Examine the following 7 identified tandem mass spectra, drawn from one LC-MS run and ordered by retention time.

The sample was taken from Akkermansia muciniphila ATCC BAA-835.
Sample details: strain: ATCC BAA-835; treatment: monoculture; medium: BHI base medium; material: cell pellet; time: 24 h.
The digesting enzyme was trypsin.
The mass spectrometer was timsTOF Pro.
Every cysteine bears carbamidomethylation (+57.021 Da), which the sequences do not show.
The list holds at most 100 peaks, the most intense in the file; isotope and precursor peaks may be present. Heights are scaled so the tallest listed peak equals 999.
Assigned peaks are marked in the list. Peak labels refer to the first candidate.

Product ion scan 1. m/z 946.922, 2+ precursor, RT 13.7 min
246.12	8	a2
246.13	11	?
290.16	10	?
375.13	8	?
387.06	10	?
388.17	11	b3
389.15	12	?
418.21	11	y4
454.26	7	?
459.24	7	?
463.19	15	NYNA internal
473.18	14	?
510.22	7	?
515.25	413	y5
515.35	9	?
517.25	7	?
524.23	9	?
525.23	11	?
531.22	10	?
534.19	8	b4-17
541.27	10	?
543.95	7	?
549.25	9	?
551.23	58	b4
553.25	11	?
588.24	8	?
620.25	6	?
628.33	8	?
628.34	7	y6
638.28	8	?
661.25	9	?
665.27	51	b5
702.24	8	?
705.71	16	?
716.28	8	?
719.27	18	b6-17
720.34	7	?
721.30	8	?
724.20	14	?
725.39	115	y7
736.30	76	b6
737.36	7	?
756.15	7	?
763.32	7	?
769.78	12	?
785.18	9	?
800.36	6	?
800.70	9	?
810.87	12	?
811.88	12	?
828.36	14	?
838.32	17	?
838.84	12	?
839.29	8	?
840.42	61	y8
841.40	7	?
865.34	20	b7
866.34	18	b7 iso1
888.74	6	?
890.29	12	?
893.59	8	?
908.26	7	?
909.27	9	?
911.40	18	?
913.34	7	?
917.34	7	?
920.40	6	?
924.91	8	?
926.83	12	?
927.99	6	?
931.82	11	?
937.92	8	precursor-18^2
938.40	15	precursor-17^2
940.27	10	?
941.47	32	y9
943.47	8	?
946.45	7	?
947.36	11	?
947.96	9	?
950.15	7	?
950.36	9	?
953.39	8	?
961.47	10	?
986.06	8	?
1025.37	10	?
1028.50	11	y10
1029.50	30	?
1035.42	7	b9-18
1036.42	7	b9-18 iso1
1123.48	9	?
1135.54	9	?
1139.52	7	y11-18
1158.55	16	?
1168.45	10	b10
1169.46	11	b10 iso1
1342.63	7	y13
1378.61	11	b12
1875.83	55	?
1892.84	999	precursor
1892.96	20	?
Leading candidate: CINYNAESTDPIPEGGR
Confidence: 0.99

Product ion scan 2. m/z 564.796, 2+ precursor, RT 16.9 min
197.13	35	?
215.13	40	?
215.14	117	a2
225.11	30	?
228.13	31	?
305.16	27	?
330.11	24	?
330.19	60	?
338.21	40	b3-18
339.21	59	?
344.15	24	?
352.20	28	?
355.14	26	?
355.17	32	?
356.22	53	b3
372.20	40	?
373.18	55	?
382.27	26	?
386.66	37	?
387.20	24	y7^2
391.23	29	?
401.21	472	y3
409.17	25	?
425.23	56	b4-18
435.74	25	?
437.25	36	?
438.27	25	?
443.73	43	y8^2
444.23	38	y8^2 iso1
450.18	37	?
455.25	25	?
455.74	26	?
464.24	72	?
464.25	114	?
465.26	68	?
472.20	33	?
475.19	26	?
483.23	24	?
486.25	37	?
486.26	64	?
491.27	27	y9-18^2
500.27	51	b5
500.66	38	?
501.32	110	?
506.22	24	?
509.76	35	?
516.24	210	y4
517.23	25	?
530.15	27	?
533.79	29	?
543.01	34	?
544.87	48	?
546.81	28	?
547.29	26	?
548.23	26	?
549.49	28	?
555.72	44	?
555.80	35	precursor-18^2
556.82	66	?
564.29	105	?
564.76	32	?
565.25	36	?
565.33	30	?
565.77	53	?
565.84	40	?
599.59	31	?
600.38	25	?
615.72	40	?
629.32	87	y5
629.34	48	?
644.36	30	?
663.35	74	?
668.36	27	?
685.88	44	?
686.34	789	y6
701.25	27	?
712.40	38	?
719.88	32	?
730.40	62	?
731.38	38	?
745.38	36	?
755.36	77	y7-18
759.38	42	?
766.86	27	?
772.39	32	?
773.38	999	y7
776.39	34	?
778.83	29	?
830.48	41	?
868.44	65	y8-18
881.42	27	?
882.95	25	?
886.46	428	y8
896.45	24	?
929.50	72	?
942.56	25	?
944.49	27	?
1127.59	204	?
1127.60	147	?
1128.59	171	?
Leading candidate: ELLSGLDPER
Confidence: 0.99

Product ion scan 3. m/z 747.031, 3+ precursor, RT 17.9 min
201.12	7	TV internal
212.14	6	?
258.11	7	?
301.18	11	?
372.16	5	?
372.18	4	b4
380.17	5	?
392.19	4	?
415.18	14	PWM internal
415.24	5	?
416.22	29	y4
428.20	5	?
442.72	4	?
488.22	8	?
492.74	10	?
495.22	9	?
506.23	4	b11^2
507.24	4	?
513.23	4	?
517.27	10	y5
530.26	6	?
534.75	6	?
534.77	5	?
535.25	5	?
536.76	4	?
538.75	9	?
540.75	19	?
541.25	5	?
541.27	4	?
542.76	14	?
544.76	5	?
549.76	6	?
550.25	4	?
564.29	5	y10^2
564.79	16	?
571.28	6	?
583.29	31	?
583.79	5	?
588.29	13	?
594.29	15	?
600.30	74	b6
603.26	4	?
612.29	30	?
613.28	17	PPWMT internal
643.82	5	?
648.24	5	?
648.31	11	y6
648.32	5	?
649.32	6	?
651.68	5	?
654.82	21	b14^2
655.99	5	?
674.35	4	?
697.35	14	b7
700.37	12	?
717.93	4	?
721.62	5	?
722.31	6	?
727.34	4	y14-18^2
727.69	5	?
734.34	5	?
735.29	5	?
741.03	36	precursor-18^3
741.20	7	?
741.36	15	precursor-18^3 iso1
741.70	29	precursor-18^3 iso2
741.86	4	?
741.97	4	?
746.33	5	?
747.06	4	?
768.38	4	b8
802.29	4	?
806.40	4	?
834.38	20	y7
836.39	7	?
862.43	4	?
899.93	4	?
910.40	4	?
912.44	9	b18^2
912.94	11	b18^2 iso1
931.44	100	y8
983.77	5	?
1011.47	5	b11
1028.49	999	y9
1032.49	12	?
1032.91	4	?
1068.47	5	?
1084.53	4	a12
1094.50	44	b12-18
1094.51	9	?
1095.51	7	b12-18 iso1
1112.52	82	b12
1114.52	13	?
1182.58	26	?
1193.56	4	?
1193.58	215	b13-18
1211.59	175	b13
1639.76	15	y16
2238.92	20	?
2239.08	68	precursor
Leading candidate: GKGEDIPADAGTVPPWMTPSGR
Confidence: 0.90

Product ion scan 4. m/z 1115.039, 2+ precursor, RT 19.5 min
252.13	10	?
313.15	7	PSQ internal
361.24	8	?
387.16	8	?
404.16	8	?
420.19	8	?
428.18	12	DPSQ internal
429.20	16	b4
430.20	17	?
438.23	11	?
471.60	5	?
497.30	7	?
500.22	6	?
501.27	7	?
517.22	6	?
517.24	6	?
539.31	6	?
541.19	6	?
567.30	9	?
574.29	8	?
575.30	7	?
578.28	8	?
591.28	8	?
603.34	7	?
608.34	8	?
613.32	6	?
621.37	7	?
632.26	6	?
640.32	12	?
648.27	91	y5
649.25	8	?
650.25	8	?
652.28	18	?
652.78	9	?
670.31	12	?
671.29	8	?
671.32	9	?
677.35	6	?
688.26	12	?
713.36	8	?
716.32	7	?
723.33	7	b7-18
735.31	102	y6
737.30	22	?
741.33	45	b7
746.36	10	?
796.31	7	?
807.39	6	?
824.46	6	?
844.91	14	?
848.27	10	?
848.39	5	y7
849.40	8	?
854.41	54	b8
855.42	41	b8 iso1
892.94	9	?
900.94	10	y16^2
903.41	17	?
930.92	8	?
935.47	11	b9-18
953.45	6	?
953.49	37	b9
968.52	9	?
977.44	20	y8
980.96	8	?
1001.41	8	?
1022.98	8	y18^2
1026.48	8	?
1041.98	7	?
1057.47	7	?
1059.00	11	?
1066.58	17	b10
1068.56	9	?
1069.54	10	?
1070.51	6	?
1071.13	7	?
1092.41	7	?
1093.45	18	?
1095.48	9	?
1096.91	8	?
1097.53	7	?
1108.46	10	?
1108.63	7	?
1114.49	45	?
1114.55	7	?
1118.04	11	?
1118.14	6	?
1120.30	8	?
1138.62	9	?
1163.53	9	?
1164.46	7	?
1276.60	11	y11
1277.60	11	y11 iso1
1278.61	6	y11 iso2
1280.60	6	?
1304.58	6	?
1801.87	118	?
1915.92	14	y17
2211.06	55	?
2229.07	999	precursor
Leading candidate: LAEDPSQIVLADEISPDTCR
Confidence: 0.90

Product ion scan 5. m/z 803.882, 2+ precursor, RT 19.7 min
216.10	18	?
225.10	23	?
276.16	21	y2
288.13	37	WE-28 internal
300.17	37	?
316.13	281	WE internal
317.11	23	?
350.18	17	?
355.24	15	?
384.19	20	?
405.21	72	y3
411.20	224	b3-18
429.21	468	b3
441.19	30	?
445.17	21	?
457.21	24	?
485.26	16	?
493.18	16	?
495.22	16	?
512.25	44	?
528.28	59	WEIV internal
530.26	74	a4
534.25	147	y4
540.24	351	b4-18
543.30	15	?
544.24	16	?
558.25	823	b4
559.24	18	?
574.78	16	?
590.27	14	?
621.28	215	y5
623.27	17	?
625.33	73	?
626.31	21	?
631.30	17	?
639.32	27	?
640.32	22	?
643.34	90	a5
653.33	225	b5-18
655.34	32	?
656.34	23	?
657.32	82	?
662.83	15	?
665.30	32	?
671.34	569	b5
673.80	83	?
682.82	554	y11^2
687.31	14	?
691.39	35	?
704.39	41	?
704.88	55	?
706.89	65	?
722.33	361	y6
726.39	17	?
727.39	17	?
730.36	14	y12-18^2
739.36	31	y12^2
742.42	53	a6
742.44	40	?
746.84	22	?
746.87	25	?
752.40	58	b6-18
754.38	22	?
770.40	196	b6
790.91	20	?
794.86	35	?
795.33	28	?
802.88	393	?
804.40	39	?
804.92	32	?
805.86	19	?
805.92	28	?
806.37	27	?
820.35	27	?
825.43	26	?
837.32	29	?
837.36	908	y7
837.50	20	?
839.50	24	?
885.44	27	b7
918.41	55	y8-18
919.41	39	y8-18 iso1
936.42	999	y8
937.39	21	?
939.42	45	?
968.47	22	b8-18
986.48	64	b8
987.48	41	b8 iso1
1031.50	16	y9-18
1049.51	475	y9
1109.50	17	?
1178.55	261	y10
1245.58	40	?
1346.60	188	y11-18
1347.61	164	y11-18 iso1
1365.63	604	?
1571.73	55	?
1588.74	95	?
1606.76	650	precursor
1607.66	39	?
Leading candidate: ELWEIVDTSEETR
Confidence: 0.99

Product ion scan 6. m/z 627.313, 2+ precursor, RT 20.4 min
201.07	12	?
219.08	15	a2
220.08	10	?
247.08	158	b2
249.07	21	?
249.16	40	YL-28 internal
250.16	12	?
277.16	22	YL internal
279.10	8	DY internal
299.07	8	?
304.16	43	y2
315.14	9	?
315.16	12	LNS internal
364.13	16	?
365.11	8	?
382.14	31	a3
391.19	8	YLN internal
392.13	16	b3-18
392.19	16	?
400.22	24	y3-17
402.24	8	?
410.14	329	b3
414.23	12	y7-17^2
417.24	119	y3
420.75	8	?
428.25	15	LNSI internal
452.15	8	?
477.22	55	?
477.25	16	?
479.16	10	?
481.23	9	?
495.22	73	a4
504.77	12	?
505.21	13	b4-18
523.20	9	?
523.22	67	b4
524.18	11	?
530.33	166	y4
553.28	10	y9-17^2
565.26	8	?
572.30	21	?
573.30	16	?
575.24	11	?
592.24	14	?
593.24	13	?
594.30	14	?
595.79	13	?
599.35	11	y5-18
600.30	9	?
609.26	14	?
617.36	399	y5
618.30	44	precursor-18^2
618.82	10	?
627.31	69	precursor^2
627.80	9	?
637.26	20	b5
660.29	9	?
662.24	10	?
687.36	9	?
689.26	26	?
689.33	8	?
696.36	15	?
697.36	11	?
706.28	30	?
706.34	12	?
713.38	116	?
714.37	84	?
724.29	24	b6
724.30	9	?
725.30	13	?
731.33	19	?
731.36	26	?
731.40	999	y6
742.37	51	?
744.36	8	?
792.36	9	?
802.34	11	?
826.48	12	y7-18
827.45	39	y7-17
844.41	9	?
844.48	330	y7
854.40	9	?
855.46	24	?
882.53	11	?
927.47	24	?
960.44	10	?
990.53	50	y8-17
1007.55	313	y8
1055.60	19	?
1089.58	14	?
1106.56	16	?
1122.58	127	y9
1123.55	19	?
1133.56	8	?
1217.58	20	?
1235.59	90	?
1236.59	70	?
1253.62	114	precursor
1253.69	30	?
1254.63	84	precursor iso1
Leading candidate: MDYLNSILER
Confidence: 0.99

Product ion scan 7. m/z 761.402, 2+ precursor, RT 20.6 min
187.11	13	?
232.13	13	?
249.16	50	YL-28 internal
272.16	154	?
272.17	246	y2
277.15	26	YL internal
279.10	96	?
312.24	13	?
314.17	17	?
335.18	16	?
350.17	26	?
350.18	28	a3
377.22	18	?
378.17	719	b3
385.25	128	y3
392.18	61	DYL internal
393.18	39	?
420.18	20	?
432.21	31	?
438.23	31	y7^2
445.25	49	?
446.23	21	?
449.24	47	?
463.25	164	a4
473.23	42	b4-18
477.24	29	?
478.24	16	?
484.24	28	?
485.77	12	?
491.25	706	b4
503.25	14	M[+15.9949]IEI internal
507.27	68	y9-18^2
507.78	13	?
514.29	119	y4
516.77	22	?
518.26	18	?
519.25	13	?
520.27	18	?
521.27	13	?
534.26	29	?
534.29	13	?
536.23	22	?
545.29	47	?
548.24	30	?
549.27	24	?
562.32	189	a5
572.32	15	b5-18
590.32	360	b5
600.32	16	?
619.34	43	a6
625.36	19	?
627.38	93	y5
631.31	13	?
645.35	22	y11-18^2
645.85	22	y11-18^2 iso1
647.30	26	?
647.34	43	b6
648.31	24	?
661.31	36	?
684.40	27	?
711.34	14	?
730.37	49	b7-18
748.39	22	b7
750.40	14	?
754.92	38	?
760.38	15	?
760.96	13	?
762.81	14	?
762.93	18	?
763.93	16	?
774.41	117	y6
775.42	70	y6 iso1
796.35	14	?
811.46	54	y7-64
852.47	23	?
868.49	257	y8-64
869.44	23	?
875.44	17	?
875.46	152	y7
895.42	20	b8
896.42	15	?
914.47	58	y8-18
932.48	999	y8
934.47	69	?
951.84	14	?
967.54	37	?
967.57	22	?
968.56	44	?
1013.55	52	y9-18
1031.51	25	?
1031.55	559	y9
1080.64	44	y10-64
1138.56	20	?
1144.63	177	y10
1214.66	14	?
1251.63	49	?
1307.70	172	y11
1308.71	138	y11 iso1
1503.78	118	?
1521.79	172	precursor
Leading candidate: VDYLVGTM[+15.9949]IEIPR
Confidence: 0.99